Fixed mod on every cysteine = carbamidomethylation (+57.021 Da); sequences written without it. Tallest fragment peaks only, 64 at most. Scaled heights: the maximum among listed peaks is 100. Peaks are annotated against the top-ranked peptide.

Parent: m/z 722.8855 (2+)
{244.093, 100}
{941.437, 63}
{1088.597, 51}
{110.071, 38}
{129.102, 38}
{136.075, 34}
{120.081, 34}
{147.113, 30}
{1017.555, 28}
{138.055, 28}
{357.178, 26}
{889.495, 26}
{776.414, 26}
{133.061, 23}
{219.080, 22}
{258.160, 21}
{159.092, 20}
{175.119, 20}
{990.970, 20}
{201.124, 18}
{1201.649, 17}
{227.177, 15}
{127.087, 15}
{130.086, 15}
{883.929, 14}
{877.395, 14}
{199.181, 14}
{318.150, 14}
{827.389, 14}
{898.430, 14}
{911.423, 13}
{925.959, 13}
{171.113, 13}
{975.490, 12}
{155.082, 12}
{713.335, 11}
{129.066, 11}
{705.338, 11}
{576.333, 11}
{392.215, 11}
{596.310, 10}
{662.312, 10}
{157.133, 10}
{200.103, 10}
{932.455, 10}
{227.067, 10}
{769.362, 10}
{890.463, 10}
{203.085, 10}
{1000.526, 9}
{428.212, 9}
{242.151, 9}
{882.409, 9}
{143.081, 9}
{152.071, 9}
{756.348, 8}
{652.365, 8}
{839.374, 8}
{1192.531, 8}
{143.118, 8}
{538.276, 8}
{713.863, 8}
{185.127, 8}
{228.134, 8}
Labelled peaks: 244.093 b2, 1088.597 y11, 129.102 y1-18, 147.113 y1, 1017.555 y10, 357.178 b3, 889.495 y9, 776.414 y8, 201.124 y2-17, 130.086 y1-17, 576.333 y6, 227.067 b2-17, 1000.526 y10-17, 428.212 b4
Peptide matches:
  DQIAQLEASLSAAK (confidence 99%)
Molecular formula: C61H105N17O23
Monoisotopic mass: 1443.7569 Da
Bond coverage: 7 of 13
Protein's organism: Mus musculus

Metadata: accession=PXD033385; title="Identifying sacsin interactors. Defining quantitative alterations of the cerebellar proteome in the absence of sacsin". Species listed for the study: Homo sapiens and Mus musculus. The study asks what sacsin, the protein lost in the neurodegenerative ataxia ARSACS, does in neurons. Endogenous sacsin was immunoprecipitated from SH-SY5Y cells differentiated into neurons, with SACS knockout cells as the negative control, to find its interactors. Label-free proteomics compared cerebella of 5-month-old Sacs knockout and wild-type mice (3 each, each injected twice). The sample: strain: C57BL/6; material: cerebellum; genotype: wild type; extract: whole tissue lysate (8 M urea); method: Orbitrap Exploris 480. The protease used was trypsin. Tandem mass spectra were obtained by HCD.